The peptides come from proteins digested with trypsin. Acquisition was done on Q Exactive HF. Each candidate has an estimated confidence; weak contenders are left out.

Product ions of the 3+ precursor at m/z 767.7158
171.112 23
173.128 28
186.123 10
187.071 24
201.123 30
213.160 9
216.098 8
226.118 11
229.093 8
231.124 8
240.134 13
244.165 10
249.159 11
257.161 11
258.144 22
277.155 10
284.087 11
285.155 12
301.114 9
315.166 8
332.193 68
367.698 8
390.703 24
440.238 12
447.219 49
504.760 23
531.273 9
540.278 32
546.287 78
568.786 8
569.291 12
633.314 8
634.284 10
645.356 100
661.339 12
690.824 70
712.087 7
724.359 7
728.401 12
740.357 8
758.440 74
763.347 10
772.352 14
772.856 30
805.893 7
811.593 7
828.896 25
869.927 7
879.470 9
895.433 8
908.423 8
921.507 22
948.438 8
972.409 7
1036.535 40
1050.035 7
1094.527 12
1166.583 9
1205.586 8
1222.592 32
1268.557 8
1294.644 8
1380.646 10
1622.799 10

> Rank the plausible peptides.
IGENKHTVEAGEDYIVVDGQK
Estimated probability: 99%

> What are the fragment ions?
b2 at 171.11; internal-TV-CO at 173.13; internal-GE at 187.07; internal-TV at 201.12; internal-IV at 213.16; internal-YI-CO at 249.16; y2-H2O at 257.16; y2-NH3 at 258.14; internal-YI at 277.16; internal-GEN at 301.11; y3-NH3 at 315.17; y3 at 332.19; b7^2+ at 390.70; b8^2+ at 440.24; y4 at 447.22; b9^2+ at 504.76; b10-H2O^2+ at 531.27; b10^2+ at 540.28; y5 at 546.29; b11^2+ at 568.79; b12^2+ at 633.31; y6 at 645.36; b6-H2O at 661.34; b13^2+ at 690.82; y7 at 758.44; b14-H2O^2+ at 763.35; b14^2+ at 772.35; b15^2+ at 828.90; b8 at 879.47; y8 at 921.51; y9 at 1036.54; y20^2+ at 1094.53; y11 at 1222.59; b13 at 1380.65; y15 at 1622.80

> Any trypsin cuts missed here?
1, after K5.